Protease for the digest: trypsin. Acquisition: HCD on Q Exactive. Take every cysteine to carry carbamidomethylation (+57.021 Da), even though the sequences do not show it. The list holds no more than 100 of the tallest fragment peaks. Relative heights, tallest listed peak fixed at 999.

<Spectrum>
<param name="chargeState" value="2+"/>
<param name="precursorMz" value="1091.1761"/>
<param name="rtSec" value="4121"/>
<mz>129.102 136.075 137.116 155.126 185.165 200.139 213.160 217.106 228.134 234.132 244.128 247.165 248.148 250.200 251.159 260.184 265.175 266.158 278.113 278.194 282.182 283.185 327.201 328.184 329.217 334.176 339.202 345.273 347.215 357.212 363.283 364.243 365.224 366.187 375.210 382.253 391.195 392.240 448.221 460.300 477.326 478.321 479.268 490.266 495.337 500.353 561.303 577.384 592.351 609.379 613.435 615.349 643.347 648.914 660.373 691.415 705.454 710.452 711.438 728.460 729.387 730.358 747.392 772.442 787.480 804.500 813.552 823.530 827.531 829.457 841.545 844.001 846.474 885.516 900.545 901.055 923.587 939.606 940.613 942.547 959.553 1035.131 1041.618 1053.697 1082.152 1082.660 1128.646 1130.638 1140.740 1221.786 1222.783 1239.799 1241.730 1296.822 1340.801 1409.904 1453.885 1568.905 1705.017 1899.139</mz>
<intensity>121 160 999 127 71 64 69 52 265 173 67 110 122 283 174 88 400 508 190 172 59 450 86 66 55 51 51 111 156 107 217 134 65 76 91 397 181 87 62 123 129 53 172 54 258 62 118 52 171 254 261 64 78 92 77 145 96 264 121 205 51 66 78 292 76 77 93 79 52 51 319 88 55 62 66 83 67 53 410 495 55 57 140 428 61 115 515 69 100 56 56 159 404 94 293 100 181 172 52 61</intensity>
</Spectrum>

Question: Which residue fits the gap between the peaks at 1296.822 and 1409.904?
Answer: The peaks are 113.082 apart, matching leucine or isoleucine (L/I) with residue mass 113.084.

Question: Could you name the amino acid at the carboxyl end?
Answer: It is lysine (K).

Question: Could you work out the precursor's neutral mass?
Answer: Computed: 2180.338 Da. Method: (m/z − 1.00728) × 2.

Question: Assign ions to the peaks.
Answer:
155.126  y1 +K[Label:13C(6)15N(2)]
283.185  y2 +Q
382.253  y3 +V
495.337  y4 +L
609.379  y5 +N
772.442  y6 +Y
942.547  y8 +GI
1041.618  y9 +V
1128.646  y10 +S
1241.730  y11 +I
1340.801  y12 +V
1453.885  y13 +I
1568.905  y14 +D
1705.017  y15 +K[Label:13C(6)15N(2)]
250.200  b2 +LK[Label:13C(6)15N(2)]
363.283  b3 +L
477.326  b4 +N
613.435  b5 +K[Label:13C(6)15N(2)]
728.460  b6 +D
841.545  b7 +I
940.613  b8 +V
1053.697  b9 +I
1239.799  b11 +SV
1296.822  b12 +G
648.914  b12^2
1409.904  b13 +I
705.454  b13^2
844.001  b15^2 +YN
900.545  b16^2 +L
137.116  y1-18
265.175  y2-18
266.158  y2-17
364.243  y3-18
365.224  y3-17
592.351  y5-17
345.273  b3-18
460.300  b4-17
710.452  b6-18
711.438  b6-17
823.530  b7-18
923.587  b8-17
1221.786  b11-18
813.552  a7
1082.660  prec-17^2
185.165  internal-IV-28
200.139  internal-LN-28
213.160  internal-IV
228.134  internal-LN
244.128  internal-SVG
251.159  internal-NK[Label:13C(6)15N(2)]
278.113  internal-YN
327.201  internal-NLV
328.184  internal-DIV
334.176  internal-GIY
357.212  internal-ISVG
366.187  internal-NK[Label:13C(6)15N(2)]D
391.195  internal-IYN
448.221  internal-GIYN
479.268  internal-LNK[Label:13C(6)15N(2)]D
490.266  internal-YNLV
500.353  internal-K[Label:13C(6)15N(2)]LNK[Label:13C(6)15N(2)]
136.075  immonium Y
1222.783  b11-18 isotope

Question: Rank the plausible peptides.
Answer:
1) LK[Label:13C(6)15N(2)]LNK[Label:13C(6)15N(2)]DIVISVGIYNLVQK[Label:13C(6)15N(2)]: secure